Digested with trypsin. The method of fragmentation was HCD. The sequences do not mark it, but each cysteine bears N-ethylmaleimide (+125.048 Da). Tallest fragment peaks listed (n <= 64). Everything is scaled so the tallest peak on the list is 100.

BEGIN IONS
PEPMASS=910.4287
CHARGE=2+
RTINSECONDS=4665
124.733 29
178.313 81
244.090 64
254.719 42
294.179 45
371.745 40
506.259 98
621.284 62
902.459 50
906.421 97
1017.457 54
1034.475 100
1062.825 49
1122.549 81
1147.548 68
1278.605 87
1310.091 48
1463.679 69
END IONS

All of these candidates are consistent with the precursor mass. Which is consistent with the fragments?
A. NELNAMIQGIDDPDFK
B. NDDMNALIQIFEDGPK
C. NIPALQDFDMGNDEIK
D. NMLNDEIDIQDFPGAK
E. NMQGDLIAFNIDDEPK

The peptide is NELNAMIQGIDDPDFK (A). Tally of matched b and y ions: 9 for A, 0 for B, 0 for C, 0 for D and 0 for E.

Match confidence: 99%
What each peak is:
* 1034.475 = y9+
* 506.259 = y4+
* 906.421 = y8+
* 1278.605 = y11+
* 1463.679 = y13+
* 1147.548 = y10+
* 244.090 = b2+
* 621.284 = y5+
* 1017.457 = y9-NH3+
* 294.179 = y2+